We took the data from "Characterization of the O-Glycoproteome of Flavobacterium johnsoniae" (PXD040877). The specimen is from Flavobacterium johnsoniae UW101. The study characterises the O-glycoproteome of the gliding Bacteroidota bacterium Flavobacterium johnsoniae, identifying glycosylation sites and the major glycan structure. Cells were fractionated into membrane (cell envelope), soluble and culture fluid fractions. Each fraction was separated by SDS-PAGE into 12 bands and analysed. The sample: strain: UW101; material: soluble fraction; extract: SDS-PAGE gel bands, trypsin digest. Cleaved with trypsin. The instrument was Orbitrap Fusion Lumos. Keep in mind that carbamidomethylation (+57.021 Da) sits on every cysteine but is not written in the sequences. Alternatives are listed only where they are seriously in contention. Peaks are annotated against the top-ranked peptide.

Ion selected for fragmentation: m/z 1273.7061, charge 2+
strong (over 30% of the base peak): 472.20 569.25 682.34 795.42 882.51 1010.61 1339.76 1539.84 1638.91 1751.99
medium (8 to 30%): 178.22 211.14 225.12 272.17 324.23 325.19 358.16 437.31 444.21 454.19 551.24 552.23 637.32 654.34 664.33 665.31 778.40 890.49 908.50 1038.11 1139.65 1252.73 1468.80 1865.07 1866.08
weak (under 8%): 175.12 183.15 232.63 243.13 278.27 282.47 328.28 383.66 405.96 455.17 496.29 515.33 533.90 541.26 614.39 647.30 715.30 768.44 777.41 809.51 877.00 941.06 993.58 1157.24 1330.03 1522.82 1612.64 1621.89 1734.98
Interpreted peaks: 175.12 = y1; 515.33 = y5; 614.39 = y6; 882.51 = y9; 1010.61 = y10; 1139.65 = y11; 1252.73 = y12; 1339.76 = y13; 1468.80 = y14; 1539.84 = y15; 1638.91 = y16; 1751.99 = y17; 1865.07 = y18; 1038.11 = y20^2; 243.13 = b2; 358.16 = b3; 472.20 = b4; 569.25 = b5; 682.34 = b6; 795.42 = b7; 908.50 = b8; 768.44 = y8-17; 993.58 = y10-17; 1522.82 = y15-17; 1621.89 = y16-17; 1734.98 = y17-17; 225.12 = b2-18; 454.19 = b4-18; 455.17 = b4-17; 551.24 = b5-18; 552.23 = b5-17; 664.33 = b6-18; 665.31 = b6-17; 777.41 = b7-18; 778.40 = b7-17; 890.49 = b8-18; 444.21 = a4; 541.26 = a5; 654.34 = a6; 183.15 = int PL-28; 211.14 = int PL; 324.23 = int PLI; 325.19 = int NPL; 437.31 = int PLIL; 1866.08 = y18 iso1
Possible identities: {"(ac)-LSDNPLILVAESLEKPGNVGAVLR": 0.75, "none of these": 0.25}